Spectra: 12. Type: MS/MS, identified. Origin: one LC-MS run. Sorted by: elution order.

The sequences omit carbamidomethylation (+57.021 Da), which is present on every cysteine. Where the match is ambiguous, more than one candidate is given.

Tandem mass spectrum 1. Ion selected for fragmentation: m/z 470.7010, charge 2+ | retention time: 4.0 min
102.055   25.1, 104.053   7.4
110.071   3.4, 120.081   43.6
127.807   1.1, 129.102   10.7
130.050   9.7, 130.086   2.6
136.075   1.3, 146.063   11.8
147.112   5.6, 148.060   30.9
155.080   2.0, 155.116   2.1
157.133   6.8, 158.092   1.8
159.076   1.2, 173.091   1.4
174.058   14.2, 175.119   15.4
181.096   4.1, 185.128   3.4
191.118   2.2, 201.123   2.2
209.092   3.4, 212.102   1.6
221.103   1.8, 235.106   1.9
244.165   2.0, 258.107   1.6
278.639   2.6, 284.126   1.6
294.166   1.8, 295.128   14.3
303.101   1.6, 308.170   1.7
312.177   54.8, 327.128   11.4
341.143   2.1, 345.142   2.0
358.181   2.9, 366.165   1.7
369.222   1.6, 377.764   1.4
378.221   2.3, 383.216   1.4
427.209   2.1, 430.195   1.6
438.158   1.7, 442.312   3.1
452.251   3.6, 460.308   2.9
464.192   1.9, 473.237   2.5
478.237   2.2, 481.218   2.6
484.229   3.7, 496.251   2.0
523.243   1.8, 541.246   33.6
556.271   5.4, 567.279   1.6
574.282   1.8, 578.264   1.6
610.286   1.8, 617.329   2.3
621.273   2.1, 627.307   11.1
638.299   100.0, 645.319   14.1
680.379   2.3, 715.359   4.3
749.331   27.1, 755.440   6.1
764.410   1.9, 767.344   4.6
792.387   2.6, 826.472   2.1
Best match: [+42.0106]-MEPGGDHR
Chance of being right: 0.99
Assignments: {"imm E": 102.055, "imm M": 104.053, "imm H": 110.071, "a1": 146.063, "internal-PG": 155.080, "y1-NH3": 158.092, "b1": 174.058, "y1": 175.119, "internal-PGG": 212.102, "internal-EPG": 284.126, "y2-H2O": 294.166, "b2": 303.101, "y2": 312.177, "internal-PGGD": 327.128, "internal-EPGG": 341.143, "y3": 427.209, "internal-PGGDH": 464.192, "y4": 484.229, "y5-H2O": 523.243, "y5": 541.246, "y6-NH3": 621.273, "y6": 638.299, "y7-H2O": 749.331, "y7": 767.344}

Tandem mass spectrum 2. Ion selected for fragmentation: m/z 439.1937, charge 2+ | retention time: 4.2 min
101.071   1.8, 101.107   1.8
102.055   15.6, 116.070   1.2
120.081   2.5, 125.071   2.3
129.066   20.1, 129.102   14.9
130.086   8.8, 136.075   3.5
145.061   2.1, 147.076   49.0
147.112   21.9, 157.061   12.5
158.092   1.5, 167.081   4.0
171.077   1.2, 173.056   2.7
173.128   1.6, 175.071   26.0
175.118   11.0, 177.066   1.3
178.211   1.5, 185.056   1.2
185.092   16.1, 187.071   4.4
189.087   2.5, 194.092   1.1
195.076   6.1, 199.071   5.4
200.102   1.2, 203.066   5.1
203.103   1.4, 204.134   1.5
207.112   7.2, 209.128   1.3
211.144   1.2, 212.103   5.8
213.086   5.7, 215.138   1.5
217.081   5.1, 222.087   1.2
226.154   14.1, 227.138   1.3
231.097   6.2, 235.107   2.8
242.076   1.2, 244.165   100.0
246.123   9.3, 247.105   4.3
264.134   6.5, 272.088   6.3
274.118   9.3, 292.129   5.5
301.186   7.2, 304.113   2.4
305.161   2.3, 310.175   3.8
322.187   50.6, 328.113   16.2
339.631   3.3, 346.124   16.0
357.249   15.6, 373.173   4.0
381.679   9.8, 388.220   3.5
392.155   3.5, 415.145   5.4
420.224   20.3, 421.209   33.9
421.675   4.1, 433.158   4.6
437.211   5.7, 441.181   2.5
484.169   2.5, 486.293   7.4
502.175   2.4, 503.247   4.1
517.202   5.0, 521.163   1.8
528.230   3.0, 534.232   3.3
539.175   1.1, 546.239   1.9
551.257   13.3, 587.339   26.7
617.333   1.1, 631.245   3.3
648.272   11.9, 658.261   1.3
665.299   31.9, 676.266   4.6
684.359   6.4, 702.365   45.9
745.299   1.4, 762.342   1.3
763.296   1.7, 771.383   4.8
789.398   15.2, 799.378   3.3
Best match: DPNNDFR
Chance of being right: 0.99
Assignments: {"imm F": 120.081, "y1-NH3": 158.092, "y1": 175.118, "a2": 185.092, "b2-H2O": 195.076, "b2": 213.086, "y2-NH3": 305.161, "y2": 322.187, "y6^2": 381.679, "y3": 437.211, "y4-NH3": 534.232, "b5-NH3": 539.175, "y4": 551.257, "y5-NH3": 648.272, "y5": 665.299, "y6": 762.342}

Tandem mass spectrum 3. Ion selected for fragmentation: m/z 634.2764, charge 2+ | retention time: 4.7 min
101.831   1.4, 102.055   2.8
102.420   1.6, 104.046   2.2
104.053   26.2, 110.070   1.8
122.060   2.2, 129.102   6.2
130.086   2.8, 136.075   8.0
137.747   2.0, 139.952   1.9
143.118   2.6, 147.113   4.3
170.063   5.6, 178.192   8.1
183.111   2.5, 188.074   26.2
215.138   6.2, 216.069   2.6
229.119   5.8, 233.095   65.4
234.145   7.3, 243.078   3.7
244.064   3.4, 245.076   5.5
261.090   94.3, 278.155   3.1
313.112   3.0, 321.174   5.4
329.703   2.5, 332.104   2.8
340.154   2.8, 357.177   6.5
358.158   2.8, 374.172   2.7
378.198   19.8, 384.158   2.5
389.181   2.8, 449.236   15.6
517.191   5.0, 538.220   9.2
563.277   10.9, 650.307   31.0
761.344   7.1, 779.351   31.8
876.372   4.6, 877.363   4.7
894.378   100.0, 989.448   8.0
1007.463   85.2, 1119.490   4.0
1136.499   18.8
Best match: MEIDESNAGSSK
Chance of being right: 0.99
Assignments: {"imm E": 102.055, "imm M": 104.053, "y1-H2O": 129.102, "y1-NH3": 130.086, "y1": 147.113, "internal-ID": 229.119, "a2": 233.095, "y2": 234.145, "b2-H2O": 243.078, "internal-DE": 245.076, "b2": 261.090, "y3": 321.174, "internal-EID": 358.158, "b3": 374.172, "y4": 378.198, "y5": 449.236, "y6": 563.277, "y7": 650.307, "y8-H2O": 761.344, "y8": 779.351, "y9-H2O": 876.372, "y9": 894.378, "y10-H2O": 989.448, "y10": 1007.463, "y11": 1136.499}

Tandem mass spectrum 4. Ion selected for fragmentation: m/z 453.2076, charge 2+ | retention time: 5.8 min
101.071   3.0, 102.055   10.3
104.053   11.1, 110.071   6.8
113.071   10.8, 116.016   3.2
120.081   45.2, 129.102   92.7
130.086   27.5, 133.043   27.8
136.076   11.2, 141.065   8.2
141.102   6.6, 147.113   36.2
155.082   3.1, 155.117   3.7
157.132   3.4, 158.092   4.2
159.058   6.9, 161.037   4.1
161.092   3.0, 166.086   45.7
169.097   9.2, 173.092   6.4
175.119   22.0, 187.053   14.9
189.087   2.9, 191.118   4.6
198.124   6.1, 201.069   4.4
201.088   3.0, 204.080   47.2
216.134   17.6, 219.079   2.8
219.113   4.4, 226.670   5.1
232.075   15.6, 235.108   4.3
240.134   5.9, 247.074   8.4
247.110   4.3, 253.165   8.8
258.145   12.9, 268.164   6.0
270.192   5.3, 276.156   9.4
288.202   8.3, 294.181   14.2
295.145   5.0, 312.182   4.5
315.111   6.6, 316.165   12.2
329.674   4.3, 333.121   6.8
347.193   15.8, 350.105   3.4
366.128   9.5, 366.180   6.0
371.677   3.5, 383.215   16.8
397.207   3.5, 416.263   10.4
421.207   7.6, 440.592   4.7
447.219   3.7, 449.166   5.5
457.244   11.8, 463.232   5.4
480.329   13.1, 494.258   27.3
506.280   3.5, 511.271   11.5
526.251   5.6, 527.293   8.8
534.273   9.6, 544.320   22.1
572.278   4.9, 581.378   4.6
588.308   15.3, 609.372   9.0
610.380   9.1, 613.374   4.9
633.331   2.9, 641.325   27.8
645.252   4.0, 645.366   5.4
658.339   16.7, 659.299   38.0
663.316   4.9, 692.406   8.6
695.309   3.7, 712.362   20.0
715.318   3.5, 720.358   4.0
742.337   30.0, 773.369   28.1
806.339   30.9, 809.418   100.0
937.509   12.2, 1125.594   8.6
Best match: VM[+15.9949]SDYFK
Chance of being right: 0.99
Assignments: {"imm M": 104.053, "imm F": 120.081, "y1-H2O": 129.102, "y1-NH3": 130.086, "imm Y": 136.076, "y1": 147.113, "a2": 219.113, "b2": 247.110, "y2": 294.181, "prec-CH4SO^2": 421.207, "b4": 449.166, "y3": 457.244, "y5": 659.299, "y6-CH4SO": 742.337, "y6": 806.339}

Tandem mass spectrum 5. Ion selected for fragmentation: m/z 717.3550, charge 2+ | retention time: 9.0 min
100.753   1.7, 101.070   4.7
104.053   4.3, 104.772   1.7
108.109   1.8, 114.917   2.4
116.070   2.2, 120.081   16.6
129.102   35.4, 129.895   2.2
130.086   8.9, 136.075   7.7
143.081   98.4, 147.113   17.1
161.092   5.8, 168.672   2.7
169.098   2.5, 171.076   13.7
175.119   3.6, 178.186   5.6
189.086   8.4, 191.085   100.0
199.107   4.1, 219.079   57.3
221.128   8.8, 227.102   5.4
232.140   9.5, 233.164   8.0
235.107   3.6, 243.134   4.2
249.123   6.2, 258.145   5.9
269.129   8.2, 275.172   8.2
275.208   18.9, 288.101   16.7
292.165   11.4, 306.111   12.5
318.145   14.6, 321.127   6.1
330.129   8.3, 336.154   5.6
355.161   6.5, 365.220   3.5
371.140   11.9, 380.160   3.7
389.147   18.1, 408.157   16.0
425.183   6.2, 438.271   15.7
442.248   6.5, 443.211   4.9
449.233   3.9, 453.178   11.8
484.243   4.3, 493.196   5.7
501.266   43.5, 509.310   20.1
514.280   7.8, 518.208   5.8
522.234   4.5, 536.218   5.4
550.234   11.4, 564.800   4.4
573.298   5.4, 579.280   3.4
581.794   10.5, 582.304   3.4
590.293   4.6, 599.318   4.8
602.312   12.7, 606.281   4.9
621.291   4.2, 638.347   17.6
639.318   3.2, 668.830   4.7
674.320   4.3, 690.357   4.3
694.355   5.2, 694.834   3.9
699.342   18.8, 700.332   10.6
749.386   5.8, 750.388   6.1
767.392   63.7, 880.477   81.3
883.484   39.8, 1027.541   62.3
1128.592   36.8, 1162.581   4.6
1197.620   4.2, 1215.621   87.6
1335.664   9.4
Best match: SMSTFIEEAYKK
Chance of being right: 0.99
Assignments: {"imm M": 104.053, "imm F": 120.081, "y1-H2O": 129.102, "y1-NH3": 130.086, "imm Y": 136.075, "y1": 147.113, "internal-ST-CO": 161.092, "internal-ST-H2O": 171.076, "internal-ST": 189.086, "a2": 191.085, "b2": 219.079, "internal-TF-CO": 221.128, "internal-AY": 235.107, "internal-IE": 243.134, "internal-TF": 249.123, "y2": 275.208, "b3-H2O": 288.101, "internal-YK": 292.165, "b3": 306.111, "internal-STF-H2O": 318.145, "internal-EEA": 330.129, "internal-STF": 336.154, "b4-H2O": 389.147, "y3": 438.271, "internal-IEEA": 443.211, "y4": 509.310, "y8^2": 514.280, "b5-H2O": 536.218, "y9^2": 564.800, "y5": 638.347, "y6-H2O": 749.386, "y6": 767.392, "y7": 880.477, "y8": 1027.541, "y9": 1128.592, "y10-H2O": 1197.620, "y10": 1215.621}

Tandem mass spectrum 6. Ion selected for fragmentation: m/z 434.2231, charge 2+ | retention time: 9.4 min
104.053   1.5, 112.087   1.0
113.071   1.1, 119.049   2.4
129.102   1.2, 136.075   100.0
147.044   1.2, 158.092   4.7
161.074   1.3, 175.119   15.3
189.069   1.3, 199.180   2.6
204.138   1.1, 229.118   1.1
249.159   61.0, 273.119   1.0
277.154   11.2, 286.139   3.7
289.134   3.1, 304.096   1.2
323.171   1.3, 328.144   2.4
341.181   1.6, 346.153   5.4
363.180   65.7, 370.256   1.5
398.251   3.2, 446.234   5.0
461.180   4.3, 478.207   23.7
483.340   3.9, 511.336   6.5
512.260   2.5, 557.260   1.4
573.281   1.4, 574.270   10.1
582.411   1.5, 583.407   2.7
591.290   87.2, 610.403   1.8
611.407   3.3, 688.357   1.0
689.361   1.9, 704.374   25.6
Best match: YLLDGMR
Chance of being right: 0.99
Assignments: {"imm M": 104.053, "imm R-NH3": 112.087, "imm Y": 136.075, "y1-NH3": 158.092, "internal-GM-CO": 161.074, "y1": 175.119, "internal-GM": 189.069, "internal-LD": 229.118, "a2": 249.159, "b2": 277.154, "internal-LDG": 286.139, "y2-NH3": 289.134, "internal-DGM": 304.096, "y3-NH3": 346.153, "y3": 363.180, "y4-NH3": 461.180, "y4": 478.207, "y5-H2O": 573.281, "y5": 591.290, "y6": 704.374}

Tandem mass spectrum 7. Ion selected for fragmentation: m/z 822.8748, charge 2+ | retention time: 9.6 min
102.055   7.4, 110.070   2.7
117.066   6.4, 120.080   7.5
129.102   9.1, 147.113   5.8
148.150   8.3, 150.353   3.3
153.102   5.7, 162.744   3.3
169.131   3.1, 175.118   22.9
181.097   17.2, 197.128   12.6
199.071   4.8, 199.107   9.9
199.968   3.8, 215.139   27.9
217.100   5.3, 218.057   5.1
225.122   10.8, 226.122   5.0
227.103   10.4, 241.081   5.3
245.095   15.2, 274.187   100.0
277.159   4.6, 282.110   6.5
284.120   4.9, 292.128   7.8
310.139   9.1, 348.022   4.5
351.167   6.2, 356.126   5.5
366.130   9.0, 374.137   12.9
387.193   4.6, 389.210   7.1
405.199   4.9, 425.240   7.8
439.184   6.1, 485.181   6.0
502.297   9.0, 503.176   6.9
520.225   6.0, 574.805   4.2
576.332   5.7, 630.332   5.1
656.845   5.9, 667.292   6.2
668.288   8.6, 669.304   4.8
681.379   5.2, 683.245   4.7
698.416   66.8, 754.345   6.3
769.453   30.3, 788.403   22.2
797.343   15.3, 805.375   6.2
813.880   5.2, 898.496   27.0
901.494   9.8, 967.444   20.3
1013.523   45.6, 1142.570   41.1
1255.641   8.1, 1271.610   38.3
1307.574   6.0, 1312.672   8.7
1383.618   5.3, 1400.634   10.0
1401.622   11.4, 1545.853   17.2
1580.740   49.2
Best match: M[+15.9949]PEEEDEAPVLDVR
Chance of being right: 0.99
Assignments: {"imm E": 102.055, "internal-PV-CO": 169.131, "y1": 175.118, "b2-CH4SO": 181.097, "internal-PV": 197.128, "internal-PE-CO": 199.107, "a2": 217.100, "internal-PE": 227.103, "b2": 245.095, "y2": 274.187, "b3-CH4SO": 310.139, "b3-H2O": 356.126, "b3": 374.137, "y3": 389.210, "internal-PVLD": 425.240, "b4-CH4SO": 439.184, "y4": 502.297, "b4": 503.176, "b6-CH4SO": 683.245, "y6": 698.416, "y7": 769.453, "y8": 898.496, "y9": 1013.523, "y10": 1142.570, "y11": 1271.610, "y12-NH3": 1383.618}

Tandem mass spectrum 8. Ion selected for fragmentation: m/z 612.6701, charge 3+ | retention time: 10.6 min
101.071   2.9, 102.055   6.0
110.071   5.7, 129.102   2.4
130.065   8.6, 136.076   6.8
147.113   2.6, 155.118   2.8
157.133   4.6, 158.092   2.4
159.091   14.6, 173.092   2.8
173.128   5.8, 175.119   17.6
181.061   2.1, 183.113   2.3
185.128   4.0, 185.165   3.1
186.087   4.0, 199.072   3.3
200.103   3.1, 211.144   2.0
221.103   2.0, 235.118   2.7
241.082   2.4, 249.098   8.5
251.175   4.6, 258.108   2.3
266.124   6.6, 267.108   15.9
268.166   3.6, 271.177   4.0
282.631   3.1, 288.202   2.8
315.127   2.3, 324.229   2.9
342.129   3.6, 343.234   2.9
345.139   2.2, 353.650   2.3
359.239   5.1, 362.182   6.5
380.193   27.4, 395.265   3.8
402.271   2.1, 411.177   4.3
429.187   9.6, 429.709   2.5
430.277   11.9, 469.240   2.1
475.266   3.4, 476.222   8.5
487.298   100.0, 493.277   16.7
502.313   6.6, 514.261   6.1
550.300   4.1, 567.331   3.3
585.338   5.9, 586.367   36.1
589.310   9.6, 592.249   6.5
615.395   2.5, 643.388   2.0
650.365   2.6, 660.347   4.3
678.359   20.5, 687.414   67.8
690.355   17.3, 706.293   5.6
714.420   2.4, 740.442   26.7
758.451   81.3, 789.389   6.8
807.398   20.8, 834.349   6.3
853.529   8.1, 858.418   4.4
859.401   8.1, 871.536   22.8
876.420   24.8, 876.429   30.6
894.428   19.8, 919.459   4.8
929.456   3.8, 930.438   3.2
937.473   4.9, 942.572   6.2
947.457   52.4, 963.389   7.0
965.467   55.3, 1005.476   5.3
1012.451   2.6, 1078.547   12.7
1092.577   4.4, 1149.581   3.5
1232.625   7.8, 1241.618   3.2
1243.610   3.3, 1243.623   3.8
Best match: EHIIGQESAIATVGAAIR
Chance of being right: 0.99
Assignments: {"imm Q": 101.071, "a1": 102.055, "imm H": 110.071, "internal-AI-CO": 157.133, "y1-NH3": 158.092, "internal-AT": 173.092, "y1": 175.119, "internal-AI": 185.128, "internal-GQ": 186.087, "internal-GAA": 200.103, "b2-H2O": 249.098, "internal-QE": 258.108, "b2": 267.108, "y2-NH3": 271.177, "y2": 288.202, "internal-GQE": 315.127, "internal-QES": 345.139, "y3": 359.239, "b3-H2O": 362.182, "b3": 380.193, "y4": 430.277, "b4-H2O": 475.266, "y5": 487.298, "b4": 493.277, "b5": 550.300, "y6": 586.367, "a6": 650.365, "b6-H2O": 660.347, "b6": 678.359, "y7": 687.414, "y8-H2O": 740.442, "y8": 758.451, "b7-H2O": 789.389, "b7": 807.398, "y9-H2O": 853.529, "y9": 871.536, "b8-H2O": 876.420, "b8": 894.428, "a9": 937.473, "y10": 942.572, "b9-H2O": 947.457, "b9": 965.467, "b10": 1078.547, "b11": 1149.581, "b12-H2O": 1232.625}

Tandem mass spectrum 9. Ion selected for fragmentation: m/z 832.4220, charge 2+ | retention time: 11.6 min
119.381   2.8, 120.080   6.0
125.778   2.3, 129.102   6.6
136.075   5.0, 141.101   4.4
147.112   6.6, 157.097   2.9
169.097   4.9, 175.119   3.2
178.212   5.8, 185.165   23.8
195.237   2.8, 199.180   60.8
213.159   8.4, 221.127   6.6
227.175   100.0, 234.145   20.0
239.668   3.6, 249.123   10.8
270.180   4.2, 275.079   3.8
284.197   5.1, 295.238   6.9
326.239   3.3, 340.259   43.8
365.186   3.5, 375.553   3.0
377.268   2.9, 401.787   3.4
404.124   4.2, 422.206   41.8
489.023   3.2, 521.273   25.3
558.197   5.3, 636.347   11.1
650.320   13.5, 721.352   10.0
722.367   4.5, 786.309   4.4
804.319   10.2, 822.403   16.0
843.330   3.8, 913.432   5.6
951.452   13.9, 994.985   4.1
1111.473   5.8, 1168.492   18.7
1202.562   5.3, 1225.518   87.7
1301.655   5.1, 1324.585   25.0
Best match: LLLVGGCETAEVGMSK
Chance of being right: 0.99
Assignments: {"y1-H2O": 129.102, "y1": 147.112, "internal-VG": 157.097, "internal-LV-CO": 185.165, "a2": 199.180, "internal-LV": 213.159, "b2": 227.175, "y2": 234.145, "internal-LVG": 270.180, "internal-GGC": 275.079, "b3": 340.259, "y3": 365.186, "internal-GGCE": 404.124, "y4": 422.206, "y5": 521.273, "y6": 650.320, "y7": 721.352, "y8": 822.403, "y9": 951.452, "y10": 1111.473, "y11": 1168.492, "y12": 1225.518, "y13": 1324.585}

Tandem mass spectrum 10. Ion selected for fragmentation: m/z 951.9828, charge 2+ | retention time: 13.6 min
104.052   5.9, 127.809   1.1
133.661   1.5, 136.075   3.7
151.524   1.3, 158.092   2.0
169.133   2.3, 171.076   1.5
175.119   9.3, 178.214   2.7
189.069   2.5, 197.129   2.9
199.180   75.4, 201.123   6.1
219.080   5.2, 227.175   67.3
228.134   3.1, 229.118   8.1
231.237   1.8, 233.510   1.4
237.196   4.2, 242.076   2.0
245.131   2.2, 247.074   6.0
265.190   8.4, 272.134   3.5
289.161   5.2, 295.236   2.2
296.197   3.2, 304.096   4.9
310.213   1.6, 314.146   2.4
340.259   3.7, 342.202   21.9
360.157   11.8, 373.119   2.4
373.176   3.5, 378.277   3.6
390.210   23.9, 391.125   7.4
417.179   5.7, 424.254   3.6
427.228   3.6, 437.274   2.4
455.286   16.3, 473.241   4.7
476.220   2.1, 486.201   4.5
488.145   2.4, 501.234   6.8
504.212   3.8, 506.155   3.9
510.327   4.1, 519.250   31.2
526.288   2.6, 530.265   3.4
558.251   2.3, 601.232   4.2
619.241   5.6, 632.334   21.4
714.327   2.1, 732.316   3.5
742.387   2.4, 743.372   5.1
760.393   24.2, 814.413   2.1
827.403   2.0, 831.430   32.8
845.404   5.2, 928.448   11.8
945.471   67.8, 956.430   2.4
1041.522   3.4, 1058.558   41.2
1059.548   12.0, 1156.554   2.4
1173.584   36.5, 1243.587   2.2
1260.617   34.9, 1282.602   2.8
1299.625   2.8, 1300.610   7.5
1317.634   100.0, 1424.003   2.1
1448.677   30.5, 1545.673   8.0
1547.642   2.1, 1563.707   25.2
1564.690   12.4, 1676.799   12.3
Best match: LLLDMGSDINAQIETNR
Chance of being right: 0.99
Assignments: {"imm M": 104.052, "y1-NH3": 158.092, "y1": 175.119, "internal-MG": 189.069, "a2": 199.180, "internal-LD-CO": 201.123, "internal-DM-CO": 219.080, "b2": 227.175, "internal-IN": 228.134, "internal-LD": 229.118, "internal-DM": 247.074, "y2-NH3": 272.134, "y2": 289.161, "internal-DMG": 304.096, "internal-NAQ": 314.146, "b3": 340.259, "internal-LLD": 342.202, "internal-LDM": 360.157, "y3": 390.210, "internal-DMGS": 391.125, "internal-LDMG": 417.179, "internal-INAQ": 427.228, "b4-H2O": 437.274, "b4": 455.286, "y8^2": 473.241, "y4": 519.250, "y5": 632.334, "y6-H2O": 742.387, "y6-NH3": 743.372, "y6": 760.393, "y7-NH3": 814.413, "b8-H2O": 827.403, "y7": 831.430, "b8": 845.404, "y8-NH3": 928.448, "y8": 945.471, "y9-NH3": 1041.522, "y9": 1058.558, "y10-NH3": 1156.554, "y10": 1173.584, "y11-NH3": 1243.587, "y11": 1260.617, "y12-H2O": 1299.625, "y12-NH3": 1300.610, "y12": 1317.634, "y13": 1448.677, "y14": 1563.707, "y15": 1676.799}

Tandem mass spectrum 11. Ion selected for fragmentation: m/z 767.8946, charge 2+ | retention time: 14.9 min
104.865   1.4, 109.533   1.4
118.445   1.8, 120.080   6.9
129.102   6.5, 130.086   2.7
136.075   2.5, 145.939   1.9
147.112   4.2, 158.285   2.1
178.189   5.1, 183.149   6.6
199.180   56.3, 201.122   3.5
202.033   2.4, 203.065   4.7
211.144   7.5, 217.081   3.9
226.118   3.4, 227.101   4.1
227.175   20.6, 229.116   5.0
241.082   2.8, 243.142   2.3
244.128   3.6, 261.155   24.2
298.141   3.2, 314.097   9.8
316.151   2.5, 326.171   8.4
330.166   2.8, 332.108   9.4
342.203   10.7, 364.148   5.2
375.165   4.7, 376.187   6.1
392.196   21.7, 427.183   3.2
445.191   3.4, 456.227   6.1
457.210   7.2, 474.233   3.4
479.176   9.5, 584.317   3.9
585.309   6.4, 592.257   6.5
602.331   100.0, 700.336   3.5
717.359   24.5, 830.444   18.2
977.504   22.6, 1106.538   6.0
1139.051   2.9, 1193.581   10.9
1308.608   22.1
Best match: LLDSEFIDPLMNK
Chance of being right: 0.99
Assignments: {"imm F": 120.080, "y1-H2O": 129.102, "y1-NH3": 130.086, "y1": 147.112, "internal-PL-CO": 183.149, "a2": 199.180, "internal-LD-CO": 201.122, "internal-DS": 203.065, "internal-PL": 211.144, "internal-SE": 217.081, "b2": 227.175, "internal-LD": 229.116, "y2-H2O": 243.142, "y2-NH3": 244.128, "y2": 261.155, "internal-LDS-H2O": 298.141, "internal-DSE-H2O": 314.097, "internal-LDS": 316.151, "internal-IDP": 326.171, "internal-DSE": 332.108, "b3": 342.203, "internal-SEF": 364.148, "y3-NH3": 375.165, "internal-FID": 376.187, "y3": 392.196, "internal-LDSE": 445.191, "internal-PLMN": 456.227, "internal-DPLM": 457.210, "internal-DSEF": 479.176, "y5-NH3": 585.309, "y5": 602.331, "y6-NH3": 700.336, "y6": 717.359, "y7": 830.444, "y8": 977.504, "y9": 1106.538, "y10": 1193.581, "y11": 1308.608}

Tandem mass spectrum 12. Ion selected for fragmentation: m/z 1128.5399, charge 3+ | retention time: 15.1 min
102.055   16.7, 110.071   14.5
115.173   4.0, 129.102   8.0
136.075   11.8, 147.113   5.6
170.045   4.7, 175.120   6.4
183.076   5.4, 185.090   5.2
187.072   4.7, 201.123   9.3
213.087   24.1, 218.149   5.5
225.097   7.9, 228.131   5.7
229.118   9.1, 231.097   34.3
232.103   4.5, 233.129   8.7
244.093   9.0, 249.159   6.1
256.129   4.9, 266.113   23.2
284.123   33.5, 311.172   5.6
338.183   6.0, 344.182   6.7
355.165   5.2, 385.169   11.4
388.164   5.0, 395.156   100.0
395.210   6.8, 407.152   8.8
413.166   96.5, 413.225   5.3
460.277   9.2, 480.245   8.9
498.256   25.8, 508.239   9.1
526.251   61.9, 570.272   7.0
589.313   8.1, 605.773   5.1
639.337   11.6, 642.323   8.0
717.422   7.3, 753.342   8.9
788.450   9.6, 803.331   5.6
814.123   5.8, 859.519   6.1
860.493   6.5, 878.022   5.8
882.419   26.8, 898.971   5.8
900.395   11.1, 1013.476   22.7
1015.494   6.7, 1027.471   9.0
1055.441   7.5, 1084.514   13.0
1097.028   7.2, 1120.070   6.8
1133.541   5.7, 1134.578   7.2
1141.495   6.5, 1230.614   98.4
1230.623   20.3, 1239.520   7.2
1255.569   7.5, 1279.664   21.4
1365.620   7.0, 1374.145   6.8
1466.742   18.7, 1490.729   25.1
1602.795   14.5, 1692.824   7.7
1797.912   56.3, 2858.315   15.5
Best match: [-17.0265]-QATEILNEYFYSHLSNPYPSEEAKEELAK
Chance of being right: 0.99
Assignments: {"imm E": 102.055, "imm H": 110.071, "y1-H2O": 129.102, "imm Y": 136.075, "y1": 147.113, "b2": 183.076, "internal-PS": 185.090, "y2-NH3": 201.123, "internal-TE-H2O": 213.087, "y2": 218.149, "internal-SH": 225.097, "internal-TE": 231.097, "internal-NE": 244.093, "a3": 256.129, "b3-H2O": 266.113, "b3": 284.123, "internal-SHL": 338.183, "internal-TEI": 344.182, "a4": 385.169, "internal-YSH": 388.164, "b4-H2O": 395.156, "b4": 413.166, "y4": 460.277, "a5": 498.256, "b5-H2O": 508.239, "b5": 526.251, "y5": 589.313, "b6": 639.337, "y6": 717.422, "y7": 788.450, "b8": 882.419, "b9-H2O": 1027.471, "y11": 1230.623, "y13": 1490.729, "y24": 2858.315}

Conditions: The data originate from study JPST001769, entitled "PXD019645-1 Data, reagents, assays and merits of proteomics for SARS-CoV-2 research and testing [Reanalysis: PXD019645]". The protein sample was treated with trypsin for digestion. Spectra were acquired on Orbitrap Fusion Lumos.